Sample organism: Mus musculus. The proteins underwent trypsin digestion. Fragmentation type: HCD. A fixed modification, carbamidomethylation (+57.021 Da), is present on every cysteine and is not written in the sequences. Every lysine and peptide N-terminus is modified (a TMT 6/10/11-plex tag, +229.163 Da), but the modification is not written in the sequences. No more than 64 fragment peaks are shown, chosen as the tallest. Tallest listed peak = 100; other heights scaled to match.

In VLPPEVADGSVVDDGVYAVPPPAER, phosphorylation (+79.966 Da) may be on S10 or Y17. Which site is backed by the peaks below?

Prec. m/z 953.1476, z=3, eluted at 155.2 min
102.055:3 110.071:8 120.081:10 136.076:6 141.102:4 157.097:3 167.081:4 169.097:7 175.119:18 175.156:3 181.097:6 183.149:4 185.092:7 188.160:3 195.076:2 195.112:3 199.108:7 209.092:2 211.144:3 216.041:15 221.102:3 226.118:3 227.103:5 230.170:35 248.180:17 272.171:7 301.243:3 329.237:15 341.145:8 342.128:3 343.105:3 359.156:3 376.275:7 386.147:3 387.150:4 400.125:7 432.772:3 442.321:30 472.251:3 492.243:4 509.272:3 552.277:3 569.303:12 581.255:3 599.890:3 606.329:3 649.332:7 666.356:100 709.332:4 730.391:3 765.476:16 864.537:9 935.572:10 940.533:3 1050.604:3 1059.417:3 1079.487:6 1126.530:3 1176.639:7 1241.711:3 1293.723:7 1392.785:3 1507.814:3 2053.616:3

The modification is located at Y17, i.e. VLPPEVADGSVVDDGVY(+79.97)AVPPPAER. A fit to y9 at 1079.487, b11 at 1293.723 and b12 at 1392.785 is obtained with Y17 and not with S10.

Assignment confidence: 99%
Fragment annotation: 102.055 (immonium E), 136.076 (immonium Y), 141.102 (int(PA-28)), 157.097 (int(GV)), 169.097 (int(PA)), 175.119 (y1), 183.149 (int(LP-28)), 195.112 (int(PP)), 199.108 (int(PE-28)), 209.092 (int(PE-18)), 211.144 (int(LP)), 216.041 (immonium Y(ph)), 227.103 (int(PE)), 230.170 (tag ion), 301.243 (a1), 329.237 (b1), 343.105 (int(VY(+79.97))), 359.156 (int(DGSV)), 387.150 (int(VDDG)), 400.125 (int(GVY(+79.97))), 442.321 (b2), 472.251 (y4), 492.243 (int(PPPAE)), 552.277 (y5-17), 569.303 (y5), 649.332 (y6-17), 666.356 (y6), 765.476 (b5), 864.537 (b6), 935.572 (b7), 1050.604 (b8), 1079.487 (y9), 1176.639 (b10-18), 1293.723 (b11), 1392.785 (b12), 1507.814 (b13)